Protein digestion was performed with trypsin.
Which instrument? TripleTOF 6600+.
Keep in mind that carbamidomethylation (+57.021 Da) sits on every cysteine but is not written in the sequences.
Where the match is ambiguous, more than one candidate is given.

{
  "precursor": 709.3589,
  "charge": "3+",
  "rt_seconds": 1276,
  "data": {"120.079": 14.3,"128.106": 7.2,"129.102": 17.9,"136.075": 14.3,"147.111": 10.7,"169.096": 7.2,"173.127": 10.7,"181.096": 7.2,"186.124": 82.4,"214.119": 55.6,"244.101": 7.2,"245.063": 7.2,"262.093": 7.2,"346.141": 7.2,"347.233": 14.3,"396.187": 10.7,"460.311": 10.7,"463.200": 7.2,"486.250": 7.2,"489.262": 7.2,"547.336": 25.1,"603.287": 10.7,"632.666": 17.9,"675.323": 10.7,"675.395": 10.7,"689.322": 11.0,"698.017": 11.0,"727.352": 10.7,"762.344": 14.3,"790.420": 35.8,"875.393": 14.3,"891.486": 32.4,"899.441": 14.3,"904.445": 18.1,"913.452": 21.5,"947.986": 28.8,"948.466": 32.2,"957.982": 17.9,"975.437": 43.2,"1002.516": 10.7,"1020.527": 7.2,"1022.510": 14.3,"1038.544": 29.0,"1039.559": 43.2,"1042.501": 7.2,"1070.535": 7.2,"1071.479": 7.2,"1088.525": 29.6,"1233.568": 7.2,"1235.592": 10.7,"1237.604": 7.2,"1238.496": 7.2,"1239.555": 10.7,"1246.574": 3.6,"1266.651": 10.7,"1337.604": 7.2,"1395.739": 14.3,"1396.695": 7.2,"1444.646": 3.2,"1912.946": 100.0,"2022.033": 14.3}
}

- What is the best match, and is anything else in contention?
  NVSNTSKEDIFTDQSLSLK, probability 99%

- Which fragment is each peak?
  147.111 is y(1) | 347.233 is y(3) | 460.311 is y(4) | 547.336 is y(5) | 675.395 is y(6) | 790.420 is y(7) | 891.486 is y(8) | 1038.544 is y(9) | 1266.651 is y(11) | 913.452 is y(16)(2+) | 1912.946 is y(17) | 214.119 is b(2) | 975.437 is b(9) | 1088.525 is b(10) | 1235.592 is b(11) | 129.102 is y(1)-H2O | 1020.527 is y(9)-H2O | 904.445 is y(16)-H2O(2+) | 947.986 is y(17)-H2O(2+) | 948.466 is y(17)-NH3(2+) | 1071.479 is b(10)-NH3 | 186.124 is a(2) | 120.079 is F immonium

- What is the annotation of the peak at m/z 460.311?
  The peak at m/z 460.311 belongs to y(4), i.e. the last 4 residues (LSLK), charge 1+.

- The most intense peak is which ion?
  The peak at m/z 1912.946 is assigned to y(17), which represents the last 17 residues (SNTSKEDIFTDQSLSLK), charge 1+.

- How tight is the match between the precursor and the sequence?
  The deviation from the calculated m/z of 709.3586 is +0.5 ppm.

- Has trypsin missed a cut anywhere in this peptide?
  Number missed: 1, directly after K7.